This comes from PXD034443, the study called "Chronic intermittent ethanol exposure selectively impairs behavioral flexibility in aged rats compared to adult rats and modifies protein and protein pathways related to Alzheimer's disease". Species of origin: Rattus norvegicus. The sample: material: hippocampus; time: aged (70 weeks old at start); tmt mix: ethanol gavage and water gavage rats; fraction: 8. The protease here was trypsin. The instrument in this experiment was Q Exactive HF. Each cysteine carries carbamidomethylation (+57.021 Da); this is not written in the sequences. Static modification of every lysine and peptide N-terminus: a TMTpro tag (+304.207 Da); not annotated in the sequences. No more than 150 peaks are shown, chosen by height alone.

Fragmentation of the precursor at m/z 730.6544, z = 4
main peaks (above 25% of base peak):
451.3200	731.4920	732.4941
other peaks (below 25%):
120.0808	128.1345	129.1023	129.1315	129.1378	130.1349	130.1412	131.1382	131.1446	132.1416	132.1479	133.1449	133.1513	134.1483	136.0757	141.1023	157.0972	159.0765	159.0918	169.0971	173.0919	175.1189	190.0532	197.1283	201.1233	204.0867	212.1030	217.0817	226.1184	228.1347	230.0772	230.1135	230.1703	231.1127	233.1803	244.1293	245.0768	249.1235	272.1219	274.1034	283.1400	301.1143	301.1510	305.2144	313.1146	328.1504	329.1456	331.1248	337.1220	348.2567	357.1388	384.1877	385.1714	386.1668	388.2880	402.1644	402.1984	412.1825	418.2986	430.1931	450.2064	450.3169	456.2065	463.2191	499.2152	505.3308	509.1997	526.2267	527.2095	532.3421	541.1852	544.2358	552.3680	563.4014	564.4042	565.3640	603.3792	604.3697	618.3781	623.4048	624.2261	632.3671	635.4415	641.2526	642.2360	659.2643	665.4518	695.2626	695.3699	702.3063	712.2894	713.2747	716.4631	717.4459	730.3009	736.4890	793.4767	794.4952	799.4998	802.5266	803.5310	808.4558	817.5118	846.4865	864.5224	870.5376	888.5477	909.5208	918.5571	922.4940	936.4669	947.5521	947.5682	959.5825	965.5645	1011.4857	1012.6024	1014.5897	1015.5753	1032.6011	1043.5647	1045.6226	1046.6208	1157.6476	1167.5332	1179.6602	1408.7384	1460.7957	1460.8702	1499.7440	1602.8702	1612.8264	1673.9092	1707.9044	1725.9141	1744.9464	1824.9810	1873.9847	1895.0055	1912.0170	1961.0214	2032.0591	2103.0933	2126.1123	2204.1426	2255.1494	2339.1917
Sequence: none found